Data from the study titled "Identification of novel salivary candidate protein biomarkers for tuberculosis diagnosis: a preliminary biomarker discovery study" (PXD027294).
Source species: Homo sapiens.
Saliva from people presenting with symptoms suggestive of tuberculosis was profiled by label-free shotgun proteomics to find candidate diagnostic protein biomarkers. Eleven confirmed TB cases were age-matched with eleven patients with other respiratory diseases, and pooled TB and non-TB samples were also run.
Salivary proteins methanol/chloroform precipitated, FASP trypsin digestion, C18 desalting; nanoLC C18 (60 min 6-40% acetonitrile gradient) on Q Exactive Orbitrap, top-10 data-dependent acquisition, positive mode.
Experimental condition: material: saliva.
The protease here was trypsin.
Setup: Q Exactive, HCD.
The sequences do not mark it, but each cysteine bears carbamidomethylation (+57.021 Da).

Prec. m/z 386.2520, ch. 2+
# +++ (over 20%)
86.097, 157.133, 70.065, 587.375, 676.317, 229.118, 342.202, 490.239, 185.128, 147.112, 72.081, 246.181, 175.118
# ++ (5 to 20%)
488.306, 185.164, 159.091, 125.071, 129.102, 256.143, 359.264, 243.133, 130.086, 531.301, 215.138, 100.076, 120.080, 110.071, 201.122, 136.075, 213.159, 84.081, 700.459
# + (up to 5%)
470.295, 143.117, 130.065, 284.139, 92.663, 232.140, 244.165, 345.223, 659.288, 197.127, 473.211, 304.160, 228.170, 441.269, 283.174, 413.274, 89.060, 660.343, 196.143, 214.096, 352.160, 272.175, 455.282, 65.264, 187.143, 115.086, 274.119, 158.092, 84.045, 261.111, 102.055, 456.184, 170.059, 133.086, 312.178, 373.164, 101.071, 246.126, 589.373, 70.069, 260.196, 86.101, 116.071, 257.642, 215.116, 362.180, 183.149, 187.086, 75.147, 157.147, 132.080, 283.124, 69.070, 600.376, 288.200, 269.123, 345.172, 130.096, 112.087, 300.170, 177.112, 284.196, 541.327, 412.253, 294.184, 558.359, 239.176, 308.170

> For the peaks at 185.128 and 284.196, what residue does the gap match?
Delta = 99.068; match: valine (V) (residue mass 99.068).

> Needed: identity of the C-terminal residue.
Lysine, K.

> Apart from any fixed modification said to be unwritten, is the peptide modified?
Nope.

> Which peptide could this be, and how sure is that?
- ALVELVK (confident)

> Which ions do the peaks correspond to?
72.081 imm(V), 84.045 imm(E-H2O), 84.081 imm(K-NH3), 86.097 imm(L/I), 102.055 imm(E), 129.102 y1-H2O, 130.086 y1-NH3, 147.112 y1, 157.133 a2, 185.128 b2, 185.164 internal LV-CO, 201.122 internal VE-CO, 213.159 internal LV, 215.138 internal EL-CO, 228.170 y2-H2O, 229.118 internal VE, 243.133 internal EL, 246.181 y2, 284.196 b3, 342.202 internal LVE, 359.264 y3, 441.269 internal VELV, 455.282 internal LVEL, 470.295 y4-H2O, 488.306 y4, 587.375 y5, 700.459 y6